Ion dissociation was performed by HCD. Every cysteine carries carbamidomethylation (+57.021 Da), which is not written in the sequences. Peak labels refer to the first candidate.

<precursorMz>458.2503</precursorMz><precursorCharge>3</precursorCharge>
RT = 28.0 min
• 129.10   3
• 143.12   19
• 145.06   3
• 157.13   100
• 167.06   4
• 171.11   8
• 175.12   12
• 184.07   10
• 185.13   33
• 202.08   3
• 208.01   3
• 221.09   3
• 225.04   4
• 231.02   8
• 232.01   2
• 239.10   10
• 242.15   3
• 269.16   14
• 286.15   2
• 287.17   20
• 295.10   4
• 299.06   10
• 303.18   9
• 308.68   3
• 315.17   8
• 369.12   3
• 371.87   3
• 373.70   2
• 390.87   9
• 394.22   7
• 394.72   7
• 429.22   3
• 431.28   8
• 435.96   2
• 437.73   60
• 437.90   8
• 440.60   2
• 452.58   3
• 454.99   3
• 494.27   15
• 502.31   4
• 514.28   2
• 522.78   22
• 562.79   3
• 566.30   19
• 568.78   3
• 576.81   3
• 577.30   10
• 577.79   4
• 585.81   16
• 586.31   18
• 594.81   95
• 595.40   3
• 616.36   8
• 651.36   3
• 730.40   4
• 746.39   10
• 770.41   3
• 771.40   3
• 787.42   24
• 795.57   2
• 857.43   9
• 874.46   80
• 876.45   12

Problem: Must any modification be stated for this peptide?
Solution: No, there is none to report.

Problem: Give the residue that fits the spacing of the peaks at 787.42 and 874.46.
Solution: They sit 87.04 apart, and that matches serine (S) (residue mass 87.03).

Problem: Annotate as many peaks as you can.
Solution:
y3 +RAG	303.18
y4 +K	431.28
y5 +A	502.31
y6 +N	616.36
y6++	308.68
y7 +N	730.40
y8 +G	787.42
y8++	394.22
y9 +S	874.46
y9++	437.73
y10++ +I	494.27
y11++ +G	522.78
y12++ +S	566.30
y13++ +G	594.81
y14++ +L	651.36
b2 +AL	185.13
b3 +G	242.15
y3-NH3	286.15
y9-NH3	857.43
y9-NH3++	429.22
y11-NH3++	514.28
y13-H2O++	585.81
y13-NH3++	586.31
a2	157.13
internal LG-CO	143.12
internal GS	145.06
internal LG	171.11
internal GSG-H2O	184.07
internal GSG	202.08
internal LGSG	315.17
y8++ isotope	394.72

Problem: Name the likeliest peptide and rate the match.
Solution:
1. ALGSGISGNNAKRAG - very strong, 99%

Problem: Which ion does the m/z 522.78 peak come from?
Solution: It is y11++ at m/z 522.78: the last 11 residues (GISGNNAKRAG), charge 2+.

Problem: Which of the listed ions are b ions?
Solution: b2 and b3.

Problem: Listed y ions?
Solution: y3, y4, y5, y6, y7, y8, y9, y10, y11, y12, y13 and y14.